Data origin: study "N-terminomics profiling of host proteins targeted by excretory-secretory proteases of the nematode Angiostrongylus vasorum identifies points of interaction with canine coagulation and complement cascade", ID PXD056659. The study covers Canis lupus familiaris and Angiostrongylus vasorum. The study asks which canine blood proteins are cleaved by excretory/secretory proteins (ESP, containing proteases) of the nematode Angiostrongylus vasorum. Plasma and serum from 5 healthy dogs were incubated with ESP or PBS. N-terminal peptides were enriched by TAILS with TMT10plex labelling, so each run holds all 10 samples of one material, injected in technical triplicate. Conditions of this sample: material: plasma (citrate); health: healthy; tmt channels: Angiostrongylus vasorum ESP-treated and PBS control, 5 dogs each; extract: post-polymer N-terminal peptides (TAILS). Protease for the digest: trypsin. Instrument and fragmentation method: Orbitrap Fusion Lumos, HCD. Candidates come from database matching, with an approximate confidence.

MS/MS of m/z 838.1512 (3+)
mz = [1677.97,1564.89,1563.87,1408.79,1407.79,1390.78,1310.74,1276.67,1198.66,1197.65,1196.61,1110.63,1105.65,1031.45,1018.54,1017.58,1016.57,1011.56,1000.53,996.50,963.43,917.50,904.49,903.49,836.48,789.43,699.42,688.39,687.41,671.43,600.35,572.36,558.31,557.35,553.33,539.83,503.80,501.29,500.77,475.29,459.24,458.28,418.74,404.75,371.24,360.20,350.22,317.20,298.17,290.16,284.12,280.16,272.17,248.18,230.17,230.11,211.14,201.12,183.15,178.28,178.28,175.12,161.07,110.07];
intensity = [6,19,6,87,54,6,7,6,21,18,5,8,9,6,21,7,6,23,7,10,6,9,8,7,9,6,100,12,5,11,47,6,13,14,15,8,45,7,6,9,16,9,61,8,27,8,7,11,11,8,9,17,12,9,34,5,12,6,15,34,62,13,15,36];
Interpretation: (+229.16)-SPSVVHLGVPLSVGVQLQDVPR, probability 99%
PTMs: a TMT 6/10/11-plex tag on the N-terminus; Chemical formula: C110[13C]4H191N30[15N]O32; Calculated mass: 2511.4376 Da; Precursor error: -2.3 ppm; Share of listed intensity explained: 66%; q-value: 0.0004; Neutral mass: 2511.432 Da; Residues the ladder does not order: P2-S3, G14-D19
Ion assignments: 110.07 immonium H, 175.12 y1, 183.15 int(PL-CO), 201.12 int(LS), 211.14 int(PL), 230.17 whole tag, 272.17 y2, 280.16 int(PLS-H2O), 298.17 int(PLS), 317.20 b1, 350.22 int(VHL), 371.24 y3, 418.74 b6++, 475.29 b7++, 501.29 b3, 503.80 b8++, 553.33 b9++, 572.36 a4, 600.35 b4, 671.43 a5, 699.42 b5, 836.48 b6, 1011.56 y9, 1105.65 b9, 1110.63 y10, 1197.65 y11, 1198.66 y11 iso1, 1310.74 y12, 1407.79 y13, 1408.79 y13 iso1, 1563.87 y15